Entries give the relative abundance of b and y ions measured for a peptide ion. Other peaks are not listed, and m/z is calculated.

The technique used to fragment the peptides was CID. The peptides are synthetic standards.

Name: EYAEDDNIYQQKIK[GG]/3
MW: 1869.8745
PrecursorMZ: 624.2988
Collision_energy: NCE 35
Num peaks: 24
251.6710 1 y3++
261.1557 8 y1
293.1132 1 b2
315.7003 7 y4++
374.2398 5 y2
379.7296 7 y5++
461.2613 26 y6++
502.3347 7 y3
517.8033 6 y7++
574.8248 8 y8++
608.2198 3 b5
630.3933 3 y4
632.3382 15 y9++
689.8517 100 y10++
723.2468 1 b6
749.3282 2 b12++
754.3730 69 y11++
758.4519 5 y5
789.8915 62 y12++
805.8703 4 b13++
837.2897 2 b7
871.4232 2 y13++
921.5153 3 y6
950.3738 2 b8

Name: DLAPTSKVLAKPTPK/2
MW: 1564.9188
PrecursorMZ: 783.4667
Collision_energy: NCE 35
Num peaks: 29
229.1183 5 b2
244.1656 8 y2
300.1554 4 b3
345.2133 2 y3
442.2660 13 y4
498.2558 1 b5
534.8424 6 y10++
570.3610 22 y5
585.2878 6 b6
633.8926 100 y12++
641.3981 21 y6
661.8876 7 b13++
669.4112 57 y13++
710.4139 7 b14++
713.3828 3 b7
725.9532 57 y14++
754.4822 28 y7
812.4512 12 b8
853.5505 25 y8
925.5353 13 b9
981.6455 12 y9
996.5724 14 b10
1068.6776 10 y10
1124.6674 24 b11
1169.7252 6 y11
1221.7201 2 b12
1266.7780 32 y12
1322.7678 13 b13
1337.8151 3 y13

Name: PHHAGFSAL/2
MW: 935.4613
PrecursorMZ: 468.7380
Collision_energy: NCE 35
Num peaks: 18
203.1390 5 y2
235.1190 8 b2
290.1711 6 y3
324.1561 3 b6++
367.6721 17 b7++
372.1779 7 b3
403.1906 100 b8++
420.2116 3 y8++
437.2395 3 y4
443.2150 8 b4
494.2609 3 y5
500.2365 3 b5
565.2980 4 y6
647.3049 22 b6
702.3569 4 y7
734.3369 10 b7
805.3740 12 b8
839.4158 1 y8

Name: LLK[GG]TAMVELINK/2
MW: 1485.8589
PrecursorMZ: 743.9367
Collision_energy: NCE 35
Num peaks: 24
227.1754 2 b2
261.1557 11 y2
374.2398 8 y3
469.3133 55 b3
487.3239 14 y4
557.3204 1 b9++
570.3610 13 b4
613.8625 2 b10++
616.3665 27 y5
630.8527 100 y10++
641.3981 12 b5
670.8840 2 b11++
687.3947 30 y11++
715.4349 30 y6
772.4386 9 b6
846.4753 31 y7
871.5070 17 b7
917.5125 43 y8
1000.5496 16 b8
1018.5601 91 y9
1113.6337 10 b9
1226.7177 18 b10
1260.6980 11 y10
1340.7606 3 b11

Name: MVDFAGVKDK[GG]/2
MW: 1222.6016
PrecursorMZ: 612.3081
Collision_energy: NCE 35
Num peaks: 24
231.1162 6 b2
261.1557 9 y1
330.6874 2 y5++
346.1431 18 b3
366.2060 2 y6++
376.1827 12 y2
424.7204 5 b8++
439.7402 2 y7++
482.2339 9 b9++
493.2115 11 b4
497.2536 14 y8++
504.2776 43 y3
546.7878 17 y9++
564.2487 30 b5
603.3461 100 y4
621.2701 8 b6
660.3675 76 y5
720.3385 20 b7
731.4046 38 y6
848.4335 5 b8
878.4730 19 y7
963.4604 17 b9
993.5000 31 y8
1092.5684 2 y9

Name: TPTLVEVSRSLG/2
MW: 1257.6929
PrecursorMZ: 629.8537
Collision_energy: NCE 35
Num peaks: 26
189.1234 2 y2
199.1077 4 b2
276.1554 3 y3
300.1554 5 b3
374.2034 13 y7++
413.2395 20 b4
423.7376 2 y8++
432.2565 22 y4
480.2797 2 y9++
492.2797 28 b9++
512.3079 96 b5
519.2885 36 y5
530.8035 8 y10++
535.7957 86 b10++
579.3299 19 y11++
592.3377 42 b11++
618.3569 24 y6
641.3505 10 b6
740.4189 14 b7
747.3995 100 y7
827.4509 6 b8
846.4680 88 y8
959.5520 17 y9
983.5520 21 b9
1060.5997 13 y10
1070.5841 40 b10

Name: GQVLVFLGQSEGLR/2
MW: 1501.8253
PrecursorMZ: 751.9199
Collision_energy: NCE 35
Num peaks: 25
285.1557 11 b3
288.2030 3 y2
345.2245 24 y3
398.2398 12 b4
474.2671 19 y4
497.3082 33 b5
561.2991 37 y5
609.8457 5 y11++
644.3766 27 b6
659.3799 9 y12++
689.3577 30 y6
723.4092 2 y13++
746.3792 100 y7
757.4607 5 b7
814.4822 21 b8
859.4632 39 y8
942.5407 23 b9
1006.5316 97 y9
1029.5728 15 b10
1105.6000 29 y10
1158.6154 13 b11
1215.6368 4 b12
1218.6841 15 y11
1317.7526 4 y12
1328.7208 13 b13

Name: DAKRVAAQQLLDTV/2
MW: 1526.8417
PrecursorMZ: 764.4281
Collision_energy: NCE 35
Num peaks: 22
471.2674 3 b4
484.7672 2 b9++
541.3093 11 b10++
560.3290 3 y5
570.3358 4 b5
597.8513 18 b11++
607.3486 1 y11++
641.3729 15 b6
655.3647 100 b12++
671.3961 6 y12++
688.3876 7 y6
705.8886 29 b13++
706.9146 21 y13++
712.4100 10 b7
816.4462 2 y7
840.4686 13 b8
887.4833 2 y8
968.5272 11 b9
1081.6113 10 b10
1194.6953 5 b11
1213.6899 2 y11
1309.7223 2 b12

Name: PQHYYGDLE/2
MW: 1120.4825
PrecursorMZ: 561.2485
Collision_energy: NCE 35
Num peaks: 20
226.1186 3 b2
261.1445 34 y2
263.6241 1 b4++
345.1557 2 b5++
363.1775 12 b3
373.6665 4 b6++
376.1714 4 y3
431.1799 100 b7++
433.1929 20 y4
448.6929 6 y7++
487.7220 96 b8++
512.7222 2 y8++
526.2408 35 b4
596.2562 25 y5
689.3042 41 b5
746.3256 12 b6
759.3196 12 y6
861.3526 72 b7
896.3785 3 y7
974.4366 52 b8

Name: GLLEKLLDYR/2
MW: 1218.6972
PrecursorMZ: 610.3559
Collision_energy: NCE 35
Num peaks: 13
284.1969 1 b3
338.1823 96 y2
413.2395 2 b4
453.2092 3 y3
525.3031 4 y8++
541.3344 1 b5
566.2933 6 y4
654.4185 5 b6
679.3774 8 y5
767.5026 4 b7
807.4723 6 y6
882.5295 100 b8
936.5149 4 y7

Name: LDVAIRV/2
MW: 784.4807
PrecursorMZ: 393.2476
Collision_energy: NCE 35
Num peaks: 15
118.0863 1 y1
229.1183 57 b2
229.6579 5 y4++
274.1874 13 y2
279.1921 9 y5++
328.1867 32 b3
334.7081 19 b6++
336.7056 17 y6++
387.2714 35 y3
399.2238 4 b4
458.3085 68 y4
512.3079 5 b5
557.3770 100 y5
668.4090 10 b6
672.4039 12 y6